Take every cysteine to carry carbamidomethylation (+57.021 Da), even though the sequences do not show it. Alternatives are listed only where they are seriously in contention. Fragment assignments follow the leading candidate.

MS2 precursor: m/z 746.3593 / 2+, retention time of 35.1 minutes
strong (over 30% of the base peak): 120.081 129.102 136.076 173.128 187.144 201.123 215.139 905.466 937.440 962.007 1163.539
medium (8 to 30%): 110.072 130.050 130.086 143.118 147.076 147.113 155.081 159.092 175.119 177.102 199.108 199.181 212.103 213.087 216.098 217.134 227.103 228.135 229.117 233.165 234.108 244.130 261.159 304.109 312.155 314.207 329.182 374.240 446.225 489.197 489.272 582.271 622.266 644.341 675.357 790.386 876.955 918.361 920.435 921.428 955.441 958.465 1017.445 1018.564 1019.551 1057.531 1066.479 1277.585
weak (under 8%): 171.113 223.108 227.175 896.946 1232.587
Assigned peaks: 147.113 is y(1) +K, 374.240 is y(4) +GAV, 489.272 is y(5) +D, 937.440 is y(8) +FDW, 1066.479 is y(9) +E, 1163.539 is y(10) +P, 582.271 is y(10)²⁺, 1277.585 is y(11) +N, 215.139 is b(2) +TL, 329.182 is b(3) +N, 129.102 is y(1)-H2O, 130.086 is y(1)-NH3, 312.155 is b(3)-NH3, 187.144 is a(2), 228.135 is internal GAV, 489.197 is internal PEFD, 120.081 is immonium F, 159.092 is immonium W
Ranked matches:
1) TLNPEFDWDGAVK, 99%
Elemental formula: C68H98N16O22; Precursor mass error: -0.1 ppm; Backbone bonds with an ion: 7 of 12; Precursor neutral mass: 1490.704 Da; Order not shown by the fragments: T1-L2, F6-W8, G10-V12

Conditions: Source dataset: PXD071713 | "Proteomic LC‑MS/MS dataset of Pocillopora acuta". This sample is of Pocillopora acuta origin. The study asks which coral proteins change at the onset of metamorphosis, from swimming planula to the metamorphosis-committed settler (stage 4). Pools of larvae from distinct brooding Pocillopora acuta parent colonies were sampled at both stages to consider maternal carry-over effects. Sample conditions: material: whole larvae (pool of 10); time: stage 4 settler. The protease here was trypsin. Fragmentation: HCD; instrument: Q Exactive HF.